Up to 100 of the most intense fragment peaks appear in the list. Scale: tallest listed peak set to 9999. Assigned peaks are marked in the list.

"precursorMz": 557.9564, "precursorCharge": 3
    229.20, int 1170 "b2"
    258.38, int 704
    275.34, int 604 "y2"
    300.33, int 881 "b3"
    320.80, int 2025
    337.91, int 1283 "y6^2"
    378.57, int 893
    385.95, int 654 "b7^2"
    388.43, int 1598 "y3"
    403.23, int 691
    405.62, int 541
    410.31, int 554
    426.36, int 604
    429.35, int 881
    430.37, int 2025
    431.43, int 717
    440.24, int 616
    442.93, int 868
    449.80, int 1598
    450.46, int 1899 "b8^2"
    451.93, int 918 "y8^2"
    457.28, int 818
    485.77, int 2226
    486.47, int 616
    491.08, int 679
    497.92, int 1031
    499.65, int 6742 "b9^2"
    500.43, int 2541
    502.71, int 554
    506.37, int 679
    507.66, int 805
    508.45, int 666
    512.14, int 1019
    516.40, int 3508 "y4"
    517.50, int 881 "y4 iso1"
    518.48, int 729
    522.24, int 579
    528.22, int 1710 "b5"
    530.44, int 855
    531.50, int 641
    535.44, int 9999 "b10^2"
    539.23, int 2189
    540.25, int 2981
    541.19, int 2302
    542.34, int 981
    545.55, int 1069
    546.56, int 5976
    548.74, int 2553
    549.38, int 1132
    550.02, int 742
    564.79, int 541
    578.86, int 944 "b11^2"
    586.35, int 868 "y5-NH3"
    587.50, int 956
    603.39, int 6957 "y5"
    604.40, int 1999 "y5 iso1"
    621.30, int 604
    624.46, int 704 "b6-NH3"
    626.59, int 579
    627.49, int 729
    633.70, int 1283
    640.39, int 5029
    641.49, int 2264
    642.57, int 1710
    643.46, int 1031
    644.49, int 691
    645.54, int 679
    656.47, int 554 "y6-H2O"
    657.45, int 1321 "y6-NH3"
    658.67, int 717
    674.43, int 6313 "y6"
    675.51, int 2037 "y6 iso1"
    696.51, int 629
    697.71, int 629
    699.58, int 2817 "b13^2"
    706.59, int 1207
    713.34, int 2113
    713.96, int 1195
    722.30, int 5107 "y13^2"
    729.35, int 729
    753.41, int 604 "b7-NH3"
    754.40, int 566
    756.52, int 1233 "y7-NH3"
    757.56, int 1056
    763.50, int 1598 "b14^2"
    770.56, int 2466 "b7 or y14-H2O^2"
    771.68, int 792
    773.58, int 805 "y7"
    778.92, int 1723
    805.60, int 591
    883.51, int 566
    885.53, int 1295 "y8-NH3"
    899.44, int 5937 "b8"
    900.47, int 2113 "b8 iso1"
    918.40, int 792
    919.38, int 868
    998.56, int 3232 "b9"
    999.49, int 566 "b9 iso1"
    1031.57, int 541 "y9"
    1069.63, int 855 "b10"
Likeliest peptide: NNADLLEEVASQLQK, 99%
Calculated mass: 1670.8475 Da
Precursor error: -0.1 ppm
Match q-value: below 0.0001
Precursor neutral mass: 1670.847 Da

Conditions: The study's record names Bathymodiolus thermophilus and Bathymodiolus azoricus. The sample: material: gill tissue. The digestion used trypsin. MS2 resolution: low (0.5 m/z tolerance).